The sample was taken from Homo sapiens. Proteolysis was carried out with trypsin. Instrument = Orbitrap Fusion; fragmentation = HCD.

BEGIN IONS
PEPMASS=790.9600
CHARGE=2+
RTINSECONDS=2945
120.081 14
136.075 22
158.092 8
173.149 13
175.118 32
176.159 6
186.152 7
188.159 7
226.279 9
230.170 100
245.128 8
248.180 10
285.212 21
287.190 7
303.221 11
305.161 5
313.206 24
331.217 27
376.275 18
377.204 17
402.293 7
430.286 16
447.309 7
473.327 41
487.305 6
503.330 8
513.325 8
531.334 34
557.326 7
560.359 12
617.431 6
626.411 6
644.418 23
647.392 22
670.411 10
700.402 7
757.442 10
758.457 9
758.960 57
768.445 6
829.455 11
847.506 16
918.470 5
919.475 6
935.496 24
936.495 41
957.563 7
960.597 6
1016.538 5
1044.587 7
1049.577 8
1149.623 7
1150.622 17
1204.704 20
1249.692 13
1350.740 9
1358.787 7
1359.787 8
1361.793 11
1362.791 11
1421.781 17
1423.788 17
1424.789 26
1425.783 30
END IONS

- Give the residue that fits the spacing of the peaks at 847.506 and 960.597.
  The gap equals 113.091 and corresponds to leucine or isoleucine (L/I), which has a residue mass of 113.084.

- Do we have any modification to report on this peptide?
  Yes. Mods: a TMT 6/10/11-plex tag on the N-terminus, oxidation on M1 and a TMT 6/10/11-plex tag on K10.

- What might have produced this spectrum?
  [TMT6plex]-M[Oxidation]PFLSISSPK[TMT6plex]
Match probability: 99%
Runners-up: none

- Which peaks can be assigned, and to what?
  230.17 (tag ion) | 758.96 (precursor-CH4SO++) | 473.33 (y2) | 647.39 (y4) | 1204.70 (y9) | 376.28 (y1) | 377.20 (b1) | 847.51 (y6) | 120.08 (immonium F) | 560.36 (y3) | 757.44 (b5-CH4SO) | 670.41 (b4-CH4SO) | 557.33 (b3-CH4SO) | 1044.59 (b8-CH4SO) | 957.56 (b7-CH4SO) | 960.60 (y7)